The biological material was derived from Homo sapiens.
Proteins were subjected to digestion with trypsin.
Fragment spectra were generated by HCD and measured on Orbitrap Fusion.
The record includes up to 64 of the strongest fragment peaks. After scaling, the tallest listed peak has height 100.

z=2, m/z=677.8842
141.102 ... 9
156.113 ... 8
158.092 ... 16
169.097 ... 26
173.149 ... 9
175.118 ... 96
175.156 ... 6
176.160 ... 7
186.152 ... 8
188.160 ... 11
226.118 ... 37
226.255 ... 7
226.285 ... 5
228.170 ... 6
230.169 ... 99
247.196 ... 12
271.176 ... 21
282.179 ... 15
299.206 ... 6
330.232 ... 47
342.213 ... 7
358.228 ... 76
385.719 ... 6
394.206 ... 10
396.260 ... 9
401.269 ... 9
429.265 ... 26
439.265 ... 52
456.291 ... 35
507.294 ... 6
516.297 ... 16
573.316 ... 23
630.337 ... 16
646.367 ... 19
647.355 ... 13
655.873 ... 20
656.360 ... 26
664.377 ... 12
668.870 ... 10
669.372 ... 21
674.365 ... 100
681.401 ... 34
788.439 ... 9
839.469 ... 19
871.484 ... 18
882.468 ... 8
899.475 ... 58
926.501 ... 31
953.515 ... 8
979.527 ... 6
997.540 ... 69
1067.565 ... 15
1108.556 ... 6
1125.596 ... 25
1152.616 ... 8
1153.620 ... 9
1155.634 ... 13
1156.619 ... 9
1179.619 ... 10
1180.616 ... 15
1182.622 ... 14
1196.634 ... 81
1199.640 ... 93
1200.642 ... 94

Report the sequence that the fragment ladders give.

The uncharged mass of the precursor at m/z 677.8842 (2+) is 1353.754 Da.

Reading from the C-terminal end, the y series starts at water plus a proton (19.018):
y1 175.118: +156.100 = R
y? 456.291: +281.173 = a gap of unknown composition
y? 681.401: +225.110 = maybe P + Q; order not shown
y? 839.469: +158.068 = maybe A + S, or G + T; order not shown
y? 926.501: +87.032 = S
y? 997.540: +71.039 = A
Remainder from the last y ion to MH+: 357.22 = Q with the terminal +229.16

b series read N-terminus first; origin at a proton (1.007):
b1 358.228: +357.221 = Q with the terminal +229.16
b2 429.265: +71.037 = A
b3 516.297: +87.032 = S
b4 573.316: +57.019 = G
b5 674.365: +101.049 = T
b7 899.475: +225.110 = maybe P + Q; order not shown
b9 1067.565: +168.090 = maybe A + P; order not shown
Step from the last b ion to MH+ less water: 269.19 = maybe L/I + R; order not shown

Given the precursor mass, the b ion at 1067.565 and the y ion at 175.118 break bonds that are 113.09 apart: L/I

Combined: [+229.1629]-QASGT[gap 225.110][gap 168.090]LR. These steps give only the mass of each gap. L stands for leucine or isoleucine, which have the same mass.

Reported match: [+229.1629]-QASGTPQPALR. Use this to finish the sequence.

225.110 Da is PQ, whose residues add up to 225.111.
168.090 Da is PA, whose residues add up to 168.090.
Total: 1353.757 Da calculated, 1353.754 Da from the precursor.

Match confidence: high, 99%
Marked peaks: b5+ at 674.365 | whole tag at 230.169 | y1+ at 175.118 | b1+ at 358.228 | y10+ at 997.540 | b7+ at 899.475 | y4-NH3+ at 439.265 | a1+ at 330.232 | int PQ at 226.118 | y4+ at 456.291 | y6+ at 681.401 | y9+ at 926.501 | b2+ at 429.265 | b5-H2O+ at 656.360 | int PA at 169.097 | b4+ at 573.316 | y2-NH3+ at 271.176 | parent-NH3++ at 669.372 | a5+ at 646.367 | y8+ at 839.469 | a7+ at 871.484 | b3+ at 516.297 | y1-NH3+ at 158.092 | int PAL at 282.179 | b9+ at 1067.565 | y6-NH3+ at 664.377 | int PQPA at 394.206 | a2+ at 401.269 | int PA-CO at 141.102 | y3-NH3+ at 342.213 | int PQPAL at 507.294 | y10-H2O+ at 979.527